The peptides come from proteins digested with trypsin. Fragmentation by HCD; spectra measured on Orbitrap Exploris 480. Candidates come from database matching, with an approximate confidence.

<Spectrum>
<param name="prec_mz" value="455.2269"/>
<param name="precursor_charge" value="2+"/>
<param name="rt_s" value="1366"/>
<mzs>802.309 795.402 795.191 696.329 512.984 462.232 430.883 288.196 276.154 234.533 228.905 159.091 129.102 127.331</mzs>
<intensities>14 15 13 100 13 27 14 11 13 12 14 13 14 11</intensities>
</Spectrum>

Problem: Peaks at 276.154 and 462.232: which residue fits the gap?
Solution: The distance between the peaks is 186.078, which fits the residue mass of tryptophan (W), 186.079.

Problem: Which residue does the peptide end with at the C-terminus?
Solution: K, lysine.

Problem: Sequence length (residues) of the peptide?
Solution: Residue count: 8.

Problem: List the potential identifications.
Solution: GGVSFWEK, probability 0.99

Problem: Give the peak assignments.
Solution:
y5+	696.329
y3+	462.232
y6+	795.402
y1-H2O+	129.102
W immonium	159.091
y2+	276.154

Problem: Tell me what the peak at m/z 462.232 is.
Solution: You are looking at y3+ at m/z 462.232, which corresponds to the last 3 residues (WEK), charge 1+.

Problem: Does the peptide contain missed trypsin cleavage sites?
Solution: None present.